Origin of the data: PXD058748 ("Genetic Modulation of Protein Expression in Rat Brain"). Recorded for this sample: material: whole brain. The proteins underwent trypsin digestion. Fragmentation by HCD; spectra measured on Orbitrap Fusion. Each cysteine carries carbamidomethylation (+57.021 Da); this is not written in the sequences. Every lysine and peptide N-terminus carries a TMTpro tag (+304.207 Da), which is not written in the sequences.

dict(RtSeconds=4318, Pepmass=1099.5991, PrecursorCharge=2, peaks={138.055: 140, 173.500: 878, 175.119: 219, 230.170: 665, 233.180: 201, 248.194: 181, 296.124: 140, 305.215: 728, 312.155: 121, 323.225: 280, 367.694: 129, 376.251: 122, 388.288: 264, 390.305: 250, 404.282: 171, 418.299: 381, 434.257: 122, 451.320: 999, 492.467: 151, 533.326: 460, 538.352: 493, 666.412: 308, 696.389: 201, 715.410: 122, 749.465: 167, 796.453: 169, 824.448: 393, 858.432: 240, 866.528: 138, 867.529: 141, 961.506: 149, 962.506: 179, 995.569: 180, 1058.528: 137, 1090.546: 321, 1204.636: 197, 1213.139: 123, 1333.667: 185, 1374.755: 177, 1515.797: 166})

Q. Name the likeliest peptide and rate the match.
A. LDYQHEIESLQSK (confidence 0.99)

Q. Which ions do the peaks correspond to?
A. [(451.320, "y1"), (305.215, "cleaved tag"), (538.352, "y2"), (533.326, "b2"), (824.448, "b4"), (418.299, "b1"), (1090.546, "b6"), (666.412, "y3"), (390.305, "a1"), (696.389, "b3"), (995.569, "y6"), (962.506, "b5 isotope"), (1374.755, "y9"), (796.453, "a4"), (961.506, "b5"), (867.529, "y5 isotope"), (866.528, "y5")]

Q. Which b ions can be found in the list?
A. b1, b2, b3, b4, b5 and b6.